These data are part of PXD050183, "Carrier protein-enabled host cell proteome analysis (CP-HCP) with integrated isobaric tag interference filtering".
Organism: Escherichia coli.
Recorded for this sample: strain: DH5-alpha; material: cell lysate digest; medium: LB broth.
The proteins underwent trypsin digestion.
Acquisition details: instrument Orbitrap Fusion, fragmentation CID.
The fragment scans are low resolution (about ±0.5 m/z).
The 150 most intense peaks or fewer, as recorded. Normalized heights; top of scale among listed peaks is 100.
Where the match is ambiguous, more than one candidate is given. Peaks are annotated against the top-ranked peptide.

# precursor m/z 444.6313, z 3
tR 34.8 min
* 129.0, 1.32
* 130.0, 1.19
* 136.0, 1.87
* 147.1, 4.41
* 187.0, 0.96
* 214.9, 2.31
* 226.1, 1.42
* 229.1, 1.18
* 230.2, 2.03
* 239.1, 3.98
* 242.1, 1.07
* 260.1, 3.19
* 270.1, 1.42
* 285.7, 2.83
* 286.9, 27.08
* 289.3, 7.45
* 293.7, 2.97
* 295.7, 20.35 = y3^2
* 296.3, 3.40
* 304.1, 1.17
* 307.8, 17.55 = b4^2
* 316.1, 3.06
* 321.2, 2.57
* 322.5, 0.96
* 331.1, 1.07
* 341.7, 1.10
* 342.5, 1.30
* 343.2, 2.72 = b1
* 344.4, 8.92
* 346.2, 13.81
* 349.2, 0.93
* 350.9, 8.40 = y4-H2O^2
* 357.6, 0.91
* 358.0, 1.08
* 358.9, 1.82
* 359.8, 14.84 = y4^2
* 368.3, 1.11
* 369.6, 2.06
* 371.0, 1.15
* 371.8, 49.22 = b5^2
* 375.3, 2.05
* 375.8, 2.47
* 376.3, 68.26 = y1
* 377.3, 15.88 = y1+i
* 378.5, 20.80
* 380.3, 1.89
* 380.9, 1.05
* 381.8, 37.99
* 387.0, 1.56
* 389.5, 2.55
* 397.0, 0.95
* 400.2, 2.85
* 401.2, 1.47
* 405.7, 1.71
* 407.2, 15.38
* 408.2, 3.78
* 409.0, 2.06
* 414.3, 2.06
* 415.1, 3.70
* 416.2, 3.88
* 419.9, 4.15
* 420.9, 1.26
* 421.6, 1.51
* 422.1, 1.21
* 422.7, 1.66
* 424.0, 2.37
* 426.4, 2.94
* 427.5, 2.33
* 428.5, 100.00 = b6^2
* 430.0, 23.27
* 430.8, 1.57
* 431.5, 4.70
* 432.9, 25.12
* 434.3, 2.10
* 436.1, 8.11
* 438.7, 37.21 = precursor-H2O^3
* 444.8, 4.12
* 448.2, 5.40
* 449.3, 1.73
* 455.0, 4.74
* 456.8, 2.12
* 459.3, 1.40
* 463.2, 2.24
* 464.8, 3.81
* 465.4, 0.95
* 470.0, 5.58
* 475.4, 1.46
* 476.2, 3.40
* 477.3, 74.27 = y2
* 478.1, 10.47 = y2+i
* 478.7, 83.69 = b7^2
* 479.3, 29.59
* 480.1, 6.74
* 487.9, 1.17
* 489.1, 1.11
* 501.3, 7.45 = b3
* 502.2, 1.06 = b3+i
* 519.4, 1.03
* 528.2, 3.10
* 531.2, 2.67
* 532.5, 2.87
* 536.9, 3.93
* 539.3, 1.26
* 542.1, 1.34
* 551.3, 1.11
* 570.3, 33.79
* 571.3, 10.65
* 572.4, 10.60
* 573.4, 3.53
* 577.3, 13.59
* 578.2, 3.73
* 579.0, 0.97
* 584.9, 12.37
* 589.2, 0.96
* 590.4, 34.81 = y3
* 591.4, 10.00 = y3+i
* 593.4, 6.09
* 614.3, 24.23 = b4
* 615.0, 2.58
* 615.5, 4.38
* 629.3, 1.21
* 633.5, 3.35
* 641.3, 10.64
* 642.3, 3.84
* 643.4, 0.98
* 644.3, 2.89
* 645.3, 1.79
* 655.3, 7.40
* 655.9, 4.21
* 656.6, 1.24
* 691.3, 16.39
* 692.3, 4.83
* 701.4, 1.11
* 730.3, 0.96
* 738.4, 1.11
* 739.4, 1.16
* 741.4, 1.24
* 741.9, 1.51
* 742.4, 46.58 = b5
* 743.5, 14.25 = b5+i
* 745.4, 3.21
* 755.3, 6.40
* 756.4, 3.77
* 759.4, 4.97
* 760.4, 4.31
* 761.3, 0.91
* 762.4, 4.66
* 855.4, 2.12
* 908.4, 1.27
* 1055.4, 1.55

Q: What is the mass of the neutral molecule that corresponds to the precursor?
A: Multiplying (m/z − 1.00728) by 3 gives a neutral mass of 1330.872 Da.

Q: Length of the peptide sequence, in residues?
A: Residue count: 8.

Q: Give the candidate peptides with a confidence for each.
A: (tmt)-ITGIQITK(tmt) (confidence 99%)

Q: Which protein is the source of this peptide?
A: Autonomous glycyl radical cofactor (grcA, P68067), residues 2 to 9.

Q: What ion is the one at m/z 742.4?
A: The annotation at m/z 742.4 is b5, which stands for the first 5 residues (ITGIQ), charge 1+.

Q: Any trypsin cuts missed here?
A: Zero missed sites.